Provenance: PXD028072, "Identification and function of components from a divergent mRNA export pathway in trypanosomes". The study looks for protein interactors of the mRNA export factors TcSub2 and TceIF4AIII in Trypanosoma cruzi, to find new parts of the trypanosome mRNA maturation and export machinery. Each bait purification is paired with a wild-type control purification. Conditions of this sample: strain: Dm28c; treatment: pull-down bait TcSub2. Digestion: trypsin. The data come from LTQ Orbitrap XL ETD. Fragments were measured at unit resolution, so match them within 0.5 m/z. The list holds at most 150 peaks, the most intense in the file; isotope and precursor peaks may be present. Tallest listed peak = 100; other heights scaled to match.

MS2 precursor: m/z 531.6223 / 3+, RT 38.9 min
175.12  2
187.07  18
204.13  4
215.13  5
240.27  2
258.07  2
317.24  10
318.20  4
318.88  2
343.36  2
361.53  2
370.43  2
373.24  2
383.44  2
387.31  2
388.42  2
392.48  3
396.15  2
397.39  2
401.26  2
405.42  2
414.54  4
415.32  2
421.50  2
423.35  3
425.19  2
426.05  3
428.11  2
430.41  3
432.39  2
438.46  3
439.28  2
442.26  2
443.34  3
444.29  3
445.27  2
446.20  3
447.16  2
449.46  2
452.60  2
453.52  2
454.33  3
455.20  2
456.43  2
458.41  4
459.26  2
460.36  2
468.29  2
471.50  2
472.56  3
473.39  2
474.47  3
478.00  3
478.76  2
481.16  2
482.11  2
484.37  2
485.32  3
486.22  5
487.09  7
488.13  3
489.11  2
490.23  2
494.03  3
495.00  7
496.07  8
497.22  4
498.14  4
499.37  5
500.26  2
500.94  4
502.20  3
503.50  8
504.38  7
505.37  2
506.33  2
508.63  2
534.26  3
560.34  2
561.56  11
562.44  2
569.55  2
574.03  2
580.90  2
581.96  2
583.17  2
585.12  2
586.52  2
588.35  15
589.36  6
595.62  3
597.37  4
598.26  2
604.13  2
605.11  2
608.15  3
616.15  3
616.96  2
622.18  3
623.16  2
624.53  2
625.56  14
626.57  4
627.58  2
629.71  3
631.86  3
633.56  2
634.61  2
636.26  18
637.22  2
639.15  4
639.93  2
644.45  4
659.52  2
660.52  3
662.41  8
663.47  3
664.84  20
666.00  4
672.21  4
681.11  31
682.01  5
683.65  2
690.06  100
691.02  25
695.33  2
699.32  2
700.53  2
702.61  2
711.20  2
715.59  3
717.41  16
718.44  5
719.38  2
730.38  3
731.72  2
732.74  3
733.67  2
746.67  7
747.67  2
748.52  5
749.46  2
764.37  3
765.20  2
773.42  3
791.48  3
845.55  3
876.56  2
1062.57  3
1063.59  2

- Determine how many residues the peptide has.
  Its length is 14 residues.

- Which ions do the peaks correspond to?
  y2 +GK 204.13 | y3 +I 317.24 | y4 +E 446.20 | y6 +AA 588.35 | y7 +E 717.41 | y8 +K 845.55 | y10^2 +FE 561.56 | y11^2 +K 625.56 | y12^2 +E 690.06 | b2 +TI 215.13 | b7 876.56 | y12-H2O^2 681.11 | a2 or y2-NH3 187.07 | y6 13C 589.36 | y7 13C 718.44

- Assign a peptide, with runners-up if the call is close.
  TIEKFEKEAAEIGK
P(correct): 99%

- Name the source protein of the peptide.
  Elongation factor 1-alpha (Ef-1-alpha) (TCDM_04654, V5DGZ5), residues 38 to 51.

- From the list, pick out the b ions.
  b2 and b7.